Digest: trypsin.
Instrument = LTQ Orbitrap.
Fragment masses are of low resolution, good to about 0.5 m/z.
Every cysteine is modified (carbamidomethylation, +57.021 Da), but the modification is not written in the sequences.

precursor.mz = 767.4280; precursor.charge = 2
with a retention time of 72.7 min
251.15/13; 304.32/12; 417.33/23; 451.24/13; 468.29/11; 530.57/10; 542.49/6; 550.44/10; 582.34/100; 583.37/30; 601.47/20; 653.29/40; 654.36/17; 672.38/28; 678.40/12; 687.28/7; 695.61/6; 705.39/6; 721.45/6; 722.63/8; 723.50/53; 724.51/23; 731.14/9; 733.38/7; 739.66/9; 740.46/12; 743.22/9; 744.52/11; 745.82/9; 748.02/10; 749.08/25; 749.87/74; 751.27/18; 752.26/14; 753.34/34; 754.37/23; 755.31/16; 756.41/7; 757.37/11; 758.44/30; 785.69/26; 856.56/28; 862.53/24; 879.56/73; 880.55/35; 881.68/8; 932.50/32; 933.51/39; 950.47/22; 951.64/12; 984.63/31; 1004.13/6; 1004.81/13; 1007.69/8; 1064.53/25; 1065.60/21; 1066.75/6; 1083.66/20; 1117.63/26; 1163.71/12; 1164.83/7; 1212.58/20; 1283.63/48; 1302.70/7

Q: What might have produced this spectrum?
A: HLAEVQAIAAIGQGR (0.99)

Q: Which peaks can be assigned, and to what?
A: 417.33 [y_4]; 530.57 [y_5]; 601.47 [y_6]; 672.38 [y_7]; 785.69 [y_8]; 856.56 [y_9]; 984.63 [y_10]; 1083.66 [y_11]; 542.49 [y_11++]; 1212.58 [y_12]; 1283.63 [y_13]; 251.15 [b_2]; 451.24 [b_4]; 550.44 [b_5]; 678.40 [b_6]; 862.53 [b_8]; 933.51 [b_9]; 1117.63 [b_11]; 1302.70 [b_13]; 304.32 [b_3-H2O]; 721.45 [a_7]; 758.44 [prec-H2O++]